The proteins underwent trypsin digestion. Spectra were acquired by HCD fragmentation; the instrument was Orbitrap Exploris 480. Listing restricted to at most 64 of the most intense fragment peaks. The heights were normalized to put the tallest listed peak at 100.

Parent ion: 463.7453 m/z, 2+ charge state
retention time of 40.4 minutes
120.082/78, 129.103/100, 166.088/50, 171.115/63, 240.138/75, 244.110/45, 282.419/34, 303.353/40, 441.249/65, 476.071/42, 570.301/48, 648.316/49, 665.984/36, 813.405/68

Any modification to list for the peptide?
No, none.

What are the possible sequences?
IGWEKFF
Reliability: 0.99

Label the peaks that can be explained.
120.082 immonium F; 166.088 y1; 171.115 b2; 244.110 internal-GW; 441.249 y3; 570.301 y4; 813.405 y6

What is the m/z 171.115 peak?
m/z 171.115 is labelled b2, which refers to the first 2 residues (IG), charge 1+.

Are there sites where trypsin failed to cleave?
The number of missed sites is 1: after K5.